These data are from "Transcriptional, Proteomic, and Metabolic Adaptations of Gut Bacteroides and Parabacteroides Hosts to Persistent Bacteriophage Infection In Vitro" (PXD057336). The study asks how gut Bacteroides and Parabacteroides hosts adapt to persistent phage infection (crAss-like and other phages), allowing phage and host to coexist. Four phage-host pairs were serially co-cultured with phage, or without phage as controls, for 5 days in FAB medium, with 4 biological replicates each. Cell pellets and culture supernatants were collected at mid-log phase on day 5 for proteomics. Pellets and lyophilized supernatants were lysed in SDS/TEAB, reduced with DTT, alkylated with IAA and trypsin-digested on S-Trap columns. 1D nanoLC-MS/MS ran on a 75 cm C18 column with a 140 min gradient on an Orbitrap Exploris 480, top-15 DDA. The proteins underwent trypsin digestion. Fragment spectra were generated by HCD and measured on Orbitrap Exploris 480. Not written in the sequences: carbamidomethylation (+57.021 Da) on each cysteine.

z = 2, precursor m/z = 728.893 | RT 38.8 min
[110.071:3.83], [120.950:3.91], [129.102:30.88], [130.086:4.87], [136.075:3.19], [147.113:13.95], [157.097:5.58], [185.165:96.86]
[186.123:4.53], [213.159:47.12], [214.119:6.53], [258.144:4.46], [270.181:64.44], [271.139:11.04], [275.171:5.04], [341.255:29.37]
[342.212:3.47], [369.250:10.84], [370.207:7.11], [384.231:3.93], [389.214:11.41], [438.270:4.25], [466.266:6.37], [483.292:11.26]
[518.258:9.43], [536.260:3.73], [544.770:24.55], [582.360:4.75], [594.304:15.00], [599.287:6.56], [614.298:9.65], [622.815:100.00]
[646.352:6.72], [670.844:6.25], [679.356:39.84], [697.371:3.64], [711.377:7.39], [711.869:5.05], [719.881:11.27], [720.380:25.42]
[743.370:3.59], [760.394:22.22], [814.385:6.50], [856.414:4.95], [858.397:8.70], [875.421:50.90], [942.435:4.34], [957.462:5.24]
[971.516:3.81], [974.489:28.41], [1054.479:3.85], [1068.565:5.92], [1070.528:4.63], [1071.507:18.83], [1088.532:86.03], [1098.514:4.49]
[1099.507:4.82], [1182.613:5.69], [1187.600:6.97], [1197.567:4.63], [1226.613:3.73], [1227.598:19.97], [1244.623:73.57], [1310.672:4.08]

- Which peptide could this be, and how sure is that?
  1. VIGVNVDNKENQK [0.99]

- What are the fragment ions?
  {"y1-H2O": 129.102, "y1-NH3": 130.086, "y1": 147.113, "int(GV)": 157.097, "a2": 185.165, "int(VN-CO)": 186.123, "b2": 213.159, "int(VN)": 214.119, "y2-NH3": 258.144, "b3": 270.181, "int(GVN)": 271.139, "y2": 275.171, "a4": 341.255, "b4": 369.250, "int(GVNV)": 370.207, "y3": 389.214, "b5-NH3": 466.266, "b5": 483.292, "y4": 518.258, "y9-NH3 2+": 536.260, "y9 2+": 544.770, "b6": 582.360, "y10 2+": 594.304, "y11-NH3 2+": 614.298, "y11 2+": 622.815, "y5": 646.352, "y12-NH3 2+": 670.844, "y12 2+": 679.356, "precursor-H2O 2+": 719.881, "precursor-NH3 2+": 720.380, "y6-NH3": 743.370, "y6": 760.394, "y7-NH3": 858.397, "y7": 875.421, "y8-NH3": 957.462, "y8": 974.489, "b10": 1068.565, "y9-H2O": 1070.528, "y9-NH3": 1071.507, "y9": 1088.532, "b11": 1182.613, "y10": 1187.600, "y11-H2O": 1226.613, "y11-NH3": 1227.598, "y11": 1244.623, "b12": 1310.672}

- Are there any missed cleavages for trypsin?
  Total missed: 1 (after K9).

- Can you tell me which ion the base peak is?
  For m/z 622.815, the assignment is y11 2+: the last 11 residues (GVNVDNKENQK), charge 2+.

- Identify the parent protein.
  Calcineurin-like phosphoesterase (BILFYP9_01370, A0A6N2T1T0, Bacteroides intestinalis), residues 349 to 361; it is shared, with other genes numbering 5.